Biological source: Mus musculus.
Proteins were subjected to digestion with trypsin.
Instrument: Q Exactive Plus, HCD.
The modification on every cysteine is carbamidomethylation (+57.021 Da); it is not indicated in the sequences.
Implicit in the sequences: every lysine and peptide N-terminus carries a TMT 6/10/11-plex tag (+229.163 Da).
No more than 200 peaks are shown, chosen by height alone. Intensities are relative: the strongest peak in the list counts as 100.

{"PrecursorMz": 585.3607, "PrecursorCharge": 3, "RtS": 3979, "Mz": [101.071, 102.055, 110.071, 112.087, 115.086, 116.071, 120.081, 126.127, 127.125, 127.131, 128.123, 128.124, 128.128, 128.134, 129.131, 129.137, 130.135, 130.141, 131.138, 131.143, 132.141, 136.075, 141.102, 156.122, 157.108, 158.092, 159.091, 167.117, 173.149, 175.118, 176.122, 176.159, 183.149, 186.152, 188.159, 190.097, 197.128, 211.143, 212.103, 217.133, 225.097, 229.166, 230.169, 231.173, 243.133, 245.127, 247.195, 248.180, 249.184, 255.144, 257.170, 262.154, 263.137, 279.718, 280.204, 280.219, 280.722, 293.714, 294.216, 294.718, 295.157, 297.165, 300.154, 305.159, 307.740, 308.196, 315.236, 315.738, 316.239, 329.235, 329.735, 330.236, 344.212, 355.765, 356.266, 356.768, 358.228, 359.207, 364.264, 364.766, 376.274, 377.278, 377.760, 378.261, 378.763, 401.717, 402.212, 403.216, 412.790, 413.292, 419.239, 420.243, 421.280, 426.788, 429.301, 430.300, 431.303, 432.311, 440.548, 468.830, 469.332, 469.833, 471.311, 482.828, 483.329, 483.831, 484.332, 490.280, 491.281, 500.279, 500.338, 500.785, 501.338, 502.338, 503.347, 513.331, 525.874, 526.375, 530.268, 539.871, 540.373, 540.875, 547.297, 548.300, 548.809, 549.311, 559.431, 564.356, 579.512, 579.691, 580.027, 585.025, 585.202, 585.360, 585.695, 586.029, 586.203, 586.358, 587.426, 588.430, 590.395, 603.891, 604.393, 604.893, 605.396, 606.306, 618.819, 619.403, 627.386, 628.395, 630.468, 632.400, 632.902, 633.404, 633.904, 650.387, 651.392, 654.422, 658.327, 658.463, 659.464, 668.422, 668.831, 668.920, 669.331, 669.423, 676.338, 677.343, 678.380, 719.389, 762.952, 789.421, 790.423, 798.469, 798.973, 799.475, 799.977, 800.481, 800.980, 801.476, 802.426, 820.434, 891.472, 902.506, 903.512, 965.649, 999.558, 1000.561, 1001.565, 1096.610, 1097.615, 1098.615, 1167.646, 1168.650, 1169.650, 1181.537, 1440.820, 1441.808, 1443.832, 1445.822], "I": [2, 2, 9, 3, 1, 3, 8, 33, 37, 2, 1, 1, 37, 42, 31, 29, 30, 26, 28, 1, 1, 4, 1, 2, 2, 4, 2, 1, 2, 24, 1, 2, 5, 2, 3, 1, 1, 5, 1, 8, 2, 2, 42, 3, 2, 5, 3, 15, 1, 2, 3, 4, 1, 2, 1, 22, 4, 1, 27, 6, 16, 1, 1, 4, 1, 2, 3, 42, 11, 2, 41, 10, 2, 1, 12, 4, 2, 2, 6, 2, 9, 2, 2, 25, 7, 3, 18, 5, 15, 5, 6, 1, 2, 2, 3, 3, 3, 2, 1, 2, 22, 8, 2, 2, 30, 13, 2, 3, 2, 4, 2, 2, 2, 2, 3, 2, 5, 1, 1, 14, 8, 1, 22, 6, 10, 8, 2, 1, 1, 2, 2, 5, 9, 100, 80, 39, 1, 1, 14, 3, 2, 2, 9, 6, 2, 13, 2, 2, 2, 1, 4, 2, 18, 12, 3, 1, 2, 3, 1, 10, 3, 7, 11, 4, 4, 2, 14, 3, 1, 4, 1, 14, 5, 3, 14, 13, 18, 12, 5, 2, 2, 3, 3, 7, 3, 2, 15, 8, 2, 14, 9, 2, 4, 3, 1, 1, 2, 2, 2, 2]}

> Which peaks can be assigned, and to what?
- y1, 175.118
- y3, 419.239
- y4, 490.280
- y5, 547.297
- y6, 676.338
- y7, 789.421
- y8, 902.506
- y9, 999.558
- y9^2+, 500.279
- y10, 1096.610
- y10^2+, 548.809
- y11, 1167.646
- b1, 587.426
- b1^2+, 294.216
- b2, 658.463
- b2^2+, 329.735
- b3^2+, 378.261
- b4^2+, 426.788
- b5, 965.649
- b5^2+, 483.329
- b6^2+, 539.871
- b7^2+, 604.393
- b8^2+, 632.902
- b9^2+, 668.422
- y1-18, 157.108
- y1-17, 158.092
- y2-17, 305.159
- y3-17, 402.212
- y5-17, 530.268
- y6-18, 658.327
- a1, 559.431
- a2, 630.468
- p^3+, 585.360
- int PL-28, 183.149
- int PL, 211.143
- int PF-28, 217.133
- int LE, 243.133
- int PF, 245.127
- int LEG, 300.154
- int PPL, 308.196
- int PPLL, 421.280
- imm. E, 102.055
- imm. R-17, 112.087
- imm. F, 120.081
- intact tag, 230.169
- tag reporter, 126.127
- tag reporter, 127.125
- tag reporter, 127.131
- tag reporter, 128.123
- tag reporter, 128.124
- tag reporter, 128.128
- tag reporter, 128.134
- tag reporter, 129.131
- tag reporter, 129.137
- tag reporter, 130.135
- tag reporter, 130.141
- tag reporter, 131.138
- tag reporter, 131.143
- tag reporter 13C, 132.141
- y1 13C, 176.122
- intact tag 13C, 231.173
- b1^2+ 13C, 294.718
- b2^2+ 13C, 330.236
- b3^2+ 13C, 378.763
- y3-17 13C, 403.216
- y3 13C, 420.243
- b5^2+ 13C, 483.831
- b5^2+ 13C2, 484.332
- y9^2+ 13C, 500.785
- b6^2+ 13C, 540.373
- b6^2+ 13C2, 540.875
- y5 13C, 548.300
- y10^2+ 13C, 549.311
- p^3+ 13C, 585.695
- p^3+ 13C2, 586.029
- p^3+ 13C3, 586.358
- b1 13C, 588.430
- b7^2+ 13C, 604.893
- b7^2+ 13C2, 605.396
- b8^2+ 13C, 633.404
- b8^2+ 13C2, 633.904
- b2 13C, 659.464
- b9^2+ 13C, 668.920
- b9^2+ 13C2, 669.423
- y6 13C, 677.343
- y7 13C, 790.423
- y8 13C, 903.512
- y9 13C, 1000.561
- y9 13C2, 1001.565
- y10 13C, 1097.615
- y10 13C2, 1098.615
- y11 13C, 1168.650
- y11 13C2, 1169.650

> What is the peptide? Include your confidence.
KAPPLLEGAPFR (0.99)

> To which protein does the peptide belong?
Transcription initiation factor TFIID subunit 6 (Taf6, Q62311), residues 196 to 207.

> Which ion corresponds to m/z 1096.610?
What appears at m/z 1096.610 is y10, namely the last 10 residues (PPLLEGAPFR), charge 1+.

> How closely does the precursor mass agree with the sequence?
The m/z calculates to 585.3625, so the error is -3.0 ppm.

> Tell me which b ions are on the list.
b1, b2, b3, b4, b5, b6, b7, b8 and b9.